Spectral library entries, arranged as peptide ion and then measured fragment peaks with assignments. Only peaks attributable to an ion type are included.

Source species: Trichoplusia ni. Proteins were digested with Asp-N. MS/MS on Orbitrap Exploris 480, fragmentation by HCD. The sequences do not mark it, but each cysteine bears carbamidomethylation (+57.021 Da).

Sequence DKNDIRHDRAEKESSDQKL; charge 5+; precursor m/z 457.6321
132.102 -- 42 "y1"
226.119 -- 37 "b2-H2O"
244.130 -- 17 "b2"
260.197 -- 21 "y2"
341.146 -- 12 "b3-NH3"
358.172 -- 21 "b3"
370.245 -- 14 "y3-H2O"
371.228 -- 17 "y3-NH3"
388.256 -- 12 "y3"
431.222 -- 13 "b7-H2O²⁺"
473.199 -- 100 "b4"
503.284 -- 13 "y4"
566.956 -- 26 "y14³⁺"
567.290 -- 30 "y14³⁺ 13C"
590.314 -- 12 "y5"
594.622 -- 12 "b15³⁺"
632.965 -- 22 "b16³⁺"
Chance of being right: 0.99

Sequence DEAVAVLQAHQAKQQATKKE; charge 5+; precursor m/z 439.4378
143.118 -- 100 "internal AV-CO"
171.112 -- 48 "internal AV"
217.082 -- 80 "a2"
242.150 -- 31 "internal LQ"
245.077 -- 88 "b2"
276.155 -- 26 "y2"
316.114 -- 73 "b3"
387.187 -- 13 "a4"
404.251 -- 14 "y3"
407.723 -- 12 "y7-H2O²⁺"
415.184 -- 30 "b4"
432.904 -- 28 "y11³⁺"
456.587 -- 12 "y12³⁺"
486.221 -- 33 "b5"
499.272 -- 13 "y13³⁺"
505.302 -- 16 "y4"
536.966 -- 63 "y14³⁺"
571.810 -- 24 "y10-NH3²⁺"
576.337 -- 16 "y5"
648.855 -- 27 "y11²⁺"
684.376 -- 34 "y12²⁺"
739.892 -- 35 "y13-NH3²⁺"
748.406 -- 32 "y13²⁺"
804.947 -- 37 "y14²⁺"
Chance of being right: 0.99

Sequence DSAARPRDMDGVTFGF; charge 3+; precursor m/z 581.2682
120.081 -- 100 "imm. F"
166.086 -- 51 "y1"
205.098 -- 6 "y2-H2O"
223.108 -- 32 "y2"
256.093 -- 5 "b3-H2O"
435.216 -- 11 "b8²⁺"
500.733 -- 7 "b9²⁺"
501.242 -- 8 "b5"
558.249 -- 23 "b10²⁺"
586.760 -- 17 "b11²⁺"
636.295 -- 10 "b12²⁺"
636.796 -- 11 "b12²⁺ 13C"
677.813 -- 21 "b13-H2O²⁺"
686.815 -- 22 "b13²⁺"
788.864 -- 20 "b15²⁺"
Chance of being right: 0.99